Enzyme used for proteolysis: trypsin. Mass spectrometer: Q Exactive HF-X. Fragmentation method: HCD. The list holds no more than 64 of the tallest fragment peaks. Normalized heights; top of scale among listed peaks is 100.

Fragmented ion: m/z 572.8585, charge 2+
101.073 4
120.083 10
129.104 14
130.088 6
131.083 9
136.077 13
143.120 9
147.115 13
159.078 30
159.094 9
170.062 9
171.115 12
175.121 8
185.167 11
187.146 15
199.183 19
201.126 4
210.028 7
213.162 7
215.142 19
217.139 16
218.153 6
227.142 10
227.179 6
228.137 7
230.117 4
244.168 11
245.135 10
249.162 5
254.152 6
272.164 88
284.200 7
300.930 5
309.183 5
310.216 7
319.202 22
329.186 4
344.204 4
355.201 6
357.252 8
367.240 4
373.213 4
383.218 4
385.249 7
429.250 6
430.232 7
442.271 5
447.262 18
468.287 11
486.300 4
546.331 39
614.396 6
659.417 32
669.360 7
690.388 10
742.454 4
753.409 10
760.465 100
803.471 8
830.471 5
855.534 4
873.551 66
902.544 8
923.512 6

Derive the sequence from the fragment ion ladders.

Precursor record: m/z 572.8585 | charge 2+ | neutral mass 1143.702 Da.

y series, read from the C-terminus, beginning at water plus a proton (19.018):
y1 147.115: +128.097 = K
y2 218.153: +71.038 = A
y3 319.202: +101.049 = T
y4 447.262: +128.060 = Q
y5 546.331: +99.069 = V
y6 659.417: +113.086 = L/I
y7 760.465: +101.048 = T
y8 873.551: +113.086 = L/I
How far from the last y ion to MH+? 271.16 = an unresolved gap

Reading from the N-terminal end, the b series starts at a proton (1.007):
b2 159.078: +158.071 = a gap (could be A + S, or G + T, in either order)
b3 272.164: +113.086 = L/I
b4 385.249: +113.085 = L/I
b5 486.300: +101.051 = T

Combined: [gap 158.071]LLTLVQTAK. These steps give only the mass of each gap. Mass does not tell L from I, so L stands for either.

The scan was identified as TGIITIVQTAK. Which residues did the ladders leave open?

TG accounts for the 158.071 gap (calc. 158.069).
Total: 1143.686 Da calculated, 1143.702 Da from the precursor.

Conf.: near certain
Fragment ions:
ion	m/z
Q immonium	101.073
y1-H2O	129.104
y1-NH3	130.088
a2	131.083
int(GI-CO)	143.120
y1	147.115
b2	159.078
int(GI)	171.115
int(IV-CO)	185.167
int(IT-CO)	187.146
int(II-CO)	199.183
y2-NH3	201.126
int(IV)	213.162
int(IT)	215.142
y2	218.153
int(II)	227.179
int(VQ)	228.137
int(QT)	230.117
a3	244.168
b3-H2O	254.152
b3	272.164
int(GII)	284.200
y3	319.202
int(VQT)	329.186
a4	357.252
b4-H2O	367.240
b4	385.249
y4-H2O	429.250
y4-NH3	430.232
int(TIVQ)	442.271
y4	447.262
b5-H2O	468.287
b5	486.300
y5	546.331
y6	659.417
y7-H2O	742.454
y7	760.465
y8-H2O	855.534
y8	873.551